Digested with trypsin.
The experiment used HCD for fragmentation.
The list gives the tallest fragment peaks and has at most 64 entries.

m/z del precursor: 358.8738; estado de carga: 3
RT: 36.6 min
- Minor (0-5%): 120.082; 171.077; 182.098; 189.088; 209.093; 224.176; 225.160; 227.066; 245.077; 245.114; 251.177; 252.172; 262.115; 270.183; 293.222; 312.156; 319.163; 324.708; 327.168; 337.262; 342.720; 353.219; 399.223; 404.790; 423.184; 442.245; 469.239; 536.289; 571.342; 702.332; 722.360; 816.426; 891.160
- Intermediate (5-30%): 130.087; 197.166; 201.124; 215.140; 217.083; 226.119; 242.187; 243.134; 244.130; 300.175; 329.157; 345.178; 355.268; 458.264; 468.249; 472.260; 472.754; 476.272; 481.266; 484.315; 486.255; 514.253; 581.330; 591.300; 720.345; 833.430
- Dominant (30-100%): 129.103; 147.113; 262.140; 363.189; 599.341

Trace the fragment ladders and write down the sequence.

The precursor, m/z 358.8738 with charge state 3+, has neutral mass 1073.600 Da.

y series from the C-terminal end, starting value H2O + H+ (19.018):
y1 147.113: +128.095 = K
y2 262.140: +115.027 = D
y3 363.189: +101.049 = T
y4 476.272: +113.083 = L/I
y5 591.300: +115.028 = D
y6 720.345: +129.045 = E
y7 833.430: +113.085 = L/I
Spacing between the final y ion and MH+: 241.18 = a gap that may be K + L/I (this step gives no order)

b series | from N-terminus | start H+ (1.007):
b2 242.187: +241.180 = a gap that may be K + L/I (this step gives no order)
b3 355.268: +113.081 = L/I
b4 484.315: +129.047 = E
b5 599.341: +115.026 = D

From these steps alone: <241.180>LEDLTDK. I and L are not distinguished.

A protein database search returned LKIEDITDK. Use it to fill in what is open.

241.180: LK, 241.179 by calculation
Whole peptide: calculated 1073.597 Da, measured 1073.600.

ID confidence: 99%
Marked peaks:
* 147.113 = y1+
* 262.140 = y2+
* 363.189 = y3+
* 182.098 = y3++
* 476.272 = y4+
* 591.300 = y5+
* 720.345 = y6+
* 833.430 = y7+
* 481.266 = y8++
* 242.187 = b2+
* 355.268 = b3+
* 484.315 = b4+
* 599.341 = b5+
* 300.175 = b5++
* 129.103 = y1-H2O+
* 130.087 = y1-NH3+
* 244.130 = y2-H2O+
* 245.114 = y2-NH3+
* 345.178 = y3-H2O+
* 458.264 = y4-H2O+
* 702.332 = y6-H2O+
* 472.260 = y8-H2O++
* 472.754 = y8-NH3++
* 224.176 = b2-H2O+
* 225.160 = b2-NH3+
* 337.262 = b3-H2O+
* 581.330 = b5-H2O+
* 189.088 = internal-TD-CO
* 215.140 = internal-IT
* 217.083 = internal-TD
* 227.066 = internal-ED-H2O
* 243.134 = internal-IE
* 245.077 = internal-ED
* 486.255 = internal-KIED